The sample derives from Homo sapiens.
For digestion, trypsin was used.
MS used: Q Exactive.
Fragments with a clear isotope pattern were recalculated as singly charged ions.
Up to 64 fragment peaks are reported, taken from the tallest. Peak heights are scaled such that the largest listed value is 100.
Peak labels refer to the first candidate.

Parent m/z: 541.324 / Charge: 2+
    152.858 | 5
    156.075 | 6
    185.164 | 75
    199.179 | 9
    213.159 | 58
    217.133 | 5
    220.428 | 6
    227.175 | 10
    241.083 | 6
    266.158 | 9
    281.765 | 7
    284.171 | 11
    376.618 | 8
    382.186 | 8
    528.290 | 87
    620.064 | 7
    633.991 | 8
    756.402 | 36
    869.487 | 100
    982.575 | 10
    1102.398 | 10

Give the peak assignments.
[(185.164, "a2"), (199.179, "int(IL-CO)"), (213.159, "b2"), (227.175, "int(IL)"), (266.158, "y2-H2O"), (284.171, "y2"), (382.186, "int(PFH)"), (528.290, "y4"), (756.402, "y6"), (869.487, "y7"), (982.575, "y8")]

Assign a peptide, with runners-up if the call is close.
VILIDPFHK, probability 0.99

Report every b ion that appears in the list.
b2.